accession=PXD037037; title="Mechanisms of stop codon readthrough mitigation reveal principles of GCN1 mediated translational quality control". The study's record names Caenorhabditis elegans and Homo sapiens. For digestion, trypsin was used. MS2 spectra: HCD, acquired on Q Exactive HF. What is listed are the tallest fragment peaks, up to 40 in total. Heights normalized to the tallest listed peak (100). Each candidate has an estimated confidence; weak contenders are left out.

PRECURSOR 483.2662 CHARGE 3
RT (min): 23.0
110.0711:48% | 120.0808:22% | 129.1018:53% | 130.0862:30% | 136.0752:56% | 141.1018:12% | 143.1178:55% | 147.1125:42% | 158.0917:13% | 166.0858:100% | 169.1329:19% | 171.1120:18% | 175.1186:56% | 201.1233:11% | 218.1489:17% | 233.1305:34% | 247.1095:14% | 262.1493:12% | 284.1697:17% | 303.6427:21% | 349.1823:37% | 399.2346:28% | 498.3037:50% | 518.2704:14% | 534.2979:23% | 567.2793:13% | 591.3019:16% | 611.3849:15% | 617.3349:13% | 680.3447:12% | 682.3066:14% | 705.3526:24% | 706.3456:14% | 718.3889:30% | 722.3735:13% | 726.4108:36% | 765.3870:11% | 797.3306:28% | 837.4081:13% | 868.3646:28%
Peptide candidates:
1. RLEVLDSTK(+57.02)SSR 90%
Elemental formula: C59H106N20O22; Monoisotopic mass: 1446.7791 Da; Precursor mass error: -1.6 ppm; Matched intensity: 31%; Cleavages seen: 8 of 11; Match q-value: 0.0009; Neutral mass: 1446.777 Da; Order not shown by the fragments: R1-E3, S7-T8
Peak identities: 175.12 (y1), 498.30 (b4), 349.18 (y3), 726.41 (b6), 399.23 (b3), 705.35 (y6-NH3), 534.30 (y4), 611.38 (b5), 837.41 (y7), 617.33 (y5-H2O), 722.37 (y6), 158.09 (y1-NH3), 262.15 (y2)